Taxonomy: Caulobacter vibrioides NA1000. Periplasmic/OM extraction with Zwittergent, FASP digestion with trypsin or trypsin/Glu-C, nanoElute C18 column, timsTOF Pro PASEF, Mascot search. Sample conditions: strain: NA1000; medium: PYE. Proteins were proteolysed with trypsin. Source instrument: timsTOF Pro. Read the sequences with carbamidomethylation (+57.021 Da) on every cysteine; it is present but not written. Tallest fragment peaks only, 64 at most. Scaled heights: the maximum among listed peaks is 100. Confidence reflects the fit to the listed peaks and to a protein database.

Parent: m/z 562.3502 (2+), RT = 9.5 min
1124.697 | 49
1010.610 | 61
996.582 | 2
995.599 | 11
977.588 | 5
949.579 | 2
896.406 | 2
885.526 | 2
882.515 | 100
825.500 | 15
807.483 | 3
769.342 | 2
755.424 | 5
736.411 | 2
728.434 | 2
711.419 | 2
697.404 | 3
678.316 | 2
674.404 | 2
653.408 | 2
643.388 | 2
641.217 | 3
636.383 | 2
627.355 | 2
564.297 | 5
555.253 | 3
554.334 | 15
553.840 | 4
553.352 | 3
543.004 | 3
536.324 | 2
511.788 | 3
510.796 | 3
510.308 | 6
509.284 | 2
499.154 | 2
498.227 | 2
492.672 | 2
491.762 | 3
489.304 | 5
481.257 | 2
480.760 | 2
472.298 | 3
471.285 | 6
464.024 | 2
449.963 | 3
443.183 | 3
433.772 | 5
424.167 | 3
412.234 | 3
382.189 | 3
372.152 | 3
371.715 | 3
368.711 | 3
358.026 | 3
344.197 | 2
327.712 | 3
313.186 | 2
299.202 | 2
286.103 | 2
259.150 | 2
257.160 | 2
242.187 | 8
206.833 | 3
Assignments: 471.285 [y4], 728.434 [y6 +TR], 825.500 [y7 +P], 882.515 [y8 +G], 1010.610 [y9 +K], 242.187 [b2 +LK], 299.202 [b3 +G], 653.408 [b6 +PTR], 977.588 [b9 +PVQ], 489.304 [b9 2+], 257.160 [y2-H2O], 711.419 [y6-NH3], 807.483 [y7-H2O], 636.383 [b6-NH3], 553.352 [precursor-H2O 2+], 553.840 [precursor-NH3 2+]
Assignment: LKGPTRPVQK
Est. probability: 99%
Alternative assignments: none
Mods: none; Cleavages seen: 6 of 9; Organism: Caulobacter vibrioides; Residues the ladder does not order: T5-R6, P7-Q9